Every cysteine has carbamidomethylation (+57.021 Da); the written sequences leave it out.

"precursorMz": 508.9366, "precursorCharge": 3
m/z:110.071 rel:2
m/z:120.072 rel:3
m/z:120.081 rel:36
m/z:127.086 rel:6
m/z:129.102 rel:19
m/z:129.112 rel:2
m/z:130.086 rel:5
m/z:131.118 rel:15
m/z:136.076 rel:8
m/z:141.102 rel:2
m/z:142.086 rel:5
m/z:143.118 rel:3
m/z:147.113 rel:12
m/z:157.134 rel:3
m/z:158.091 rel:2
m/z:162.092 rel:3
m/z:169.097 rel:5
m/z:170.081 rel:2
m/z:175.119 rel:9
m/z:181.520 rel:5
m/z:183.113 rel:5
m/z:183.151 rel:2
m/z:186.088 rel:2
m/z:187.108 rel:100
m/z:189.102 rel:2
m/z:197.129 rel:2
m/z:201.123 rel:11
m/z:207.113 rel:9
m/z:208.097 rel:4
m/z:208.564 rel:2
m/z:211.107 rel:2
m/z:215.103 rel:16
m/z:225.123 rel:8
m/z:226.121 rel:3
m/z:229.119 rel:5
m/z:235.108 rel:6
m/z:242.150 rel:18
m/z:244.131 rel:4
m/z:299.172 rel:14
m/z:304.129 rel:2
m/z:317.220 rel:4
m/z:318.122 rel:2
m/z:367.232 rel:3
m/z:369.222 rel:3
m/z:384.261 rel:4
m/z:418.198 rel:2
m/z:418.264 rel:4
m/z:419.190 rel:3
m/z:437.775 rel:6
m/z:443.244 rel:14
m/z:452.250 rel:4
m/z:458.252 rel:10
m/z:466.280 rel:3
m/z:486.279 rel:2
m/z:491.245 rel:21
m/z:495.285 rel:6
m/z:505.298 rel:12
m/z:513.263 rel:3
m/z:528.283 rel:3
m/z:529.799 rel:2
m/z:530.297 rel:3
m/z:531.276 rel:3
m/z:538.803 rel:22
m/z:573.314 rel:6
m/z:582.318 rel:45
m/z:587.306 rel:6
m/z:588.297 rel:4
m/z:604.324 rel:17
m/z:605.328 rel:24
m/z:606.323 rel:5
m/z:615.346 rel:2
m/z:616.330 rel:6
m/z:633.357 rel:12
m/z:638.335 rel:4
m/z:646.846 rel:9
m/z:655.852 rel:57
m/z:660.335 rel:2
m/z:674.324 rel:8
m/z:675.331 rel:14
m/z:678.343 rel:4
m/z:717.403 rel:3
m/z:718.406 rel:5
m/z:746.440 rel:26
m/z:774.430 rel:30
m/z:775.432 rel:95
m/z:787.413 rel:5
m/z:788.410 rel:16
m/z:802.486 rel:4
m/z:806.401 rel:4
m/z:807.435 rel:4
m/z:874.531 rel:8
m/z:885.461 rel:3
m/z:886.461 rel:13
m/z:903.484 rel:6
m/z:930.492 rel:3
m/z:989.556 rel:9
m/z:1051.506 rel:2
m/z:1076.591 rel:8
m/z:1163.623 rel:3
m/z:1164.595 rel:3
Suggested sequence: DVFSSDKLQSTGIK [confident, 99%]
Monoisotopic mass: 1523.7831 Da | Protein's organism: Toxoplasma gondii
Matched peaks: a2 187.108 | y12++ 655.852 | y11++ 582.318 | F immonium 120.081 | y7 746.440 | y10++ 538.803 | y1-H2O 129.102 | internal-LQ 242.150 | b2 215.103 | y1 147.113 | y5 505.298 | y6 633.357 | y4-NH3++ 201.123 | internal-FS-CO 207.113 | y12-H2O++ 646.846 | y9 989.556 | y10 1076.591 | y8 874.531 | internal-FS 235.108 | y8++ 437.775 | y6-NH3 616.330 | y9++ 495.285 | y11-H2O++ 573.314 | y1-NH3 130.086 | internal-DK 244.131 | y4 418.264 | y3 317.220 | y11 1163.623 | y10-H2O++ 13C 530.297 | y6-H2O 615.346 | y9-H2O++ 486.279 | y10-H2O++ 529.799

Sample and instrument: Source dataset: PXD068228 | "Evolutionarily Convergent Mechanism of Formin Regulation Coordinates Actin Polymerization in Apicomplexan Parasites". Species of origin: Toxoplasma gondii ME49. Proteins were cut into peptides with trypsin. Data were collected on Orbitrap Eclipse.